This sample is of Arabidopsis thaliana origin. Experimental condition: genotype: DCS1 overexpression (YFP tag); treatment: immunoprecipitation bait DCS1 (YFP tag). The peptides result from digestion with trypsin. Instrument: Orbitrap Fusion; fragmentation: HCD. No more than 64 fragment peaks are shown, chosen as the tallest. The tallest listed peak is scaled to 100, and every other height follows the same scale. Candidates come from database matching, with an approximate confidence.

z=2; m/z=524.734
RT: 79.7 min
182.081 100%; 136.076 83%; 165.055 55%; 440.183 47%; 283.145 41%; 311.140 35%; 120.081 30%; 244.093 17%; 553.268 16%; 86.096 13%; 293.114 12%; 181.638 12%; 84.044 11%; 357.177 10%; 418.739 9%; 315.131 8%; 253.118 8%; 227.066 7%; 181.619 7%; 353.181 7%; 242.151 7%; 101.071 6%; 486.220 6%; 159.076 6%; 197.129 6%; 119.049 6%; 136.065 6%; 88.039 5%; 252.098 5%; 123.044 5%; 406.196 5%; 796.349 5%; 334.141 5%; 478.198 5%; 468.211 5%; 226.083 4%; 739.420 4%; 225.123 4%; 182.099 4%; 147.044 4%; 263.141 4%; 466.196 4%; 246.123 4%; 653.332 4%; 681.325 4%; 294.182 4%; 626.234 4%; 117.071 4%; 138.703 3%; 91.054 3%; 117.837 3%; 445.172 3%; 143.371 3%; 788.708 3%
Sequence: FYEIQDAY (confident)
Molecular formula: C50H65N9O16; Theoretical neutral mass: 1047.4549 Da; Share of listed intensity explained: 70%; Bond coverage: 6 of 7; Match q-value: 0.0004; From protein: NAD(P)H-quinone oxidoreductase subunit J, chloroplastic (ndhJ, P56754); Organism: Arabidopsis thaliana; Neutral mass: 1047.453 Da; Specificity: one end was not made by the enzyme; Order not fixed by the main ion series: F1-Y2
Fragment matches: {"y1": 182.081, "Y immonium": 136.076, "b3": 440.183, "a2": 283.145, "b2": 311.140, "F immonium": 120.081, "internal-QD": 244.093, "b4": 553.268, "L/I immonium": 86.096, "internal-YE": 293.114, "E-H2O immonium": 84.044, "internal-IQD": 357.177, "internal-QDA": 315.131, "y2": 253.118, "internal-IQ": 242.151, "Q immonium": 101.071, "internal-EIQD": 486.220, "D immonium": 88.039, "internal-YEI": 406.196, "b6": 796.349, "y4-H2O": 478.198, "a5": 653.332, "b5": 681.325}